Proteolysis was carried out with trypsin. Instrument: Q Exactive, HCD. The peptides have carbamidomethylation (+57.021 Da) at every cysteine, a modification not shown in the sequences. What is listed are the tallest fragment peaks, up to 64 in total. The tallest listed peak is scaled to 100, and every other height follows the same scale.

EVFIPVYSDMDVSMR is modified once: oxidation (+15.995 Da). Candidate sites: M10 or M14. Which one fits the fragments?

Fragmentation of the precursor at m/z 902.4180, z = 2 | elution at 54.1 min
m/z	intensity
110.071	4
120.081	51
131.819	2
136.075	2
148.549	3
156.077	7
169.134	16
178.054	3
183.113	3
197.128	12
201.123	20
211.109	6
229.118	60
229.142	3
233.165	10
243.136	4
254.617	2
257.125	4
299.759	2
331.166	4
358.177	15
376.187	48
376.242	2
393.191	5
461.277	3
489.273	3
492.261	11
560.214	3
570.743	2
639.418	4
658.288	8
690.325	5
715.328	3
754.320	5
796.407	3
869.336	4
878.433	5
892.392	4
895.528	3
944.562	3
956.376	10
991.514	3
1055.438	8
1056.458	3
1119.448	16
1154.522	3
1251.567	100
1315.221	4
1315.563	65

When tested against y3 at 393.191 and y4 at 492.261, the placement at M10 holds and the placement at M14 does not. M10 is the site: EVFIPVYSDM[Oxidation]DVSMR.

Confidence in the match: 99%
Ion assignments: 393.191 [y3], 492.261 [y4], 754.320 [y6], 869.336 [y7], 956.376 [y8], 1119.448 [y9], 1315.563 [y11], 658.288 [y11(2+)], 229.118 [b2], 376.187 [b3], 489.273 [b4], 690.325 [y6-CH4SO], 1154.522 [y10-CH4SO], 1251.567 [y11-CH4SO], 211.109 [b2-H2O], 358.177 [b3-H2O], 201.123 [a2], 461.277 [a4], 169.134 [int(PV-CO)], 197.128 [int(PV)], 120.081 [imm. F], 136.075 [imm. Y]